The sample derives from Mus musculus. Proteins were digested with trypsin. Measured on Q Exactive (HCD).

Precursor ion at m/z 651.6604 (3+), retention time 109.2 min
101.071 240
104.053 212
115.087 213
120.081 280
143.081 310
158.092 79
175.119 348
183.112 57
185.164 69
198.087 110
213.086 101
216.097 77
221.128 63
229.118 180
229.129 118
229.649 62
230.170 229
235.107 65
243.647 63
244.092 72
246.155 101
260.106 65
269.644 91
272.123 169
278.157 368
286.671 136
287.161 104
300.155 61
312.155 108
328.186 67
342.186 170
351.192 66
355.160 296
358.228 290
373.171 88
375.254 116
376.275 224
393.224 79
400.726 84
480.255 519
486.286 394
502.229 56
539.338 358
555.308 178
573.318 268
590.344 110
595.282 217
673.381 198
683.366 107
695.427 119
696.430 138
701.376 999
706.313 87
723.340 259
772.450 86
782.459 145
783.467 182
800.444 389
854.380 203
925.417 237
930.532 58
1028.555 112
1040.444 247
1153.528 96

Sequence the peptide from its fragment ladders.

Since the precursor at m/z 651.6604 has charge 3+, its neutral mass is 1951.959 Da.

y series from the C-terminal end, starting value H2O + H+ (19.018):
y1 175.119: +156.101 = R
y2 246.155: +71.036 = A
y3 393.224: +147.069 = F
y4 480.255: +87.031 = S
y5 595.282: +115.027 = D
y6 723.340: +128.058 = Q
y7 854.380: +131.040 = M
y8 925.417: +71.037 = A
y9 1040.444: +115.027 = D
y10 1153.528: +113.084 = L/I
Remainder from the last y ion to MH+: 799.44 = a gap of unknown composition

Reading from the N-terminal end, the b series starts at a proton (1.007):
b1 358.228: +357.221 = Q with the terminal +229.16
b2 486.286: +128.058 = Q
b3 573.318: +87.032 = S
b4 701.376: +128.058 = Q
b5 800.444: +99.068 = V
b7 1028.555: +228.111 = possibly D + L/I, or E + V, or M + P (order not shown)

This spectrum was matched to [+229.1629]-QQSQVLDAMQDSFAR, which has a computed mass of 1951.962 Da. Note that the steps do not separate L from I.

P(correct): 0.99
Ions assigned:
175.12: y1
246.16: y2
393.22: y3
480.26: y4
595.28: y5
723.34: y6
854.38: y7
925.42: y8
1040.44: y9
1153.53: y10
358.23: b1
486.29: b2
573.32: b3
701.38: b4
800.44: b5
1028.56: b7
158.09: y1-NH3
229.13: y2-NH3
706.31: y6-NH3
555.31: b3-H2O
683.37: b4-H2O
673.38: a4
772.45: a5
198.09: QS-H2O internal
216.10: QS internal
229.12: LD internal
235.11: SF internal
244.09: QD internal
260.11: MQ internal
300.16: LDA internal
328.19: VLD internal
101.07: imm Q
104.05: imm M
120.08: imm F
230.17: cleaved tag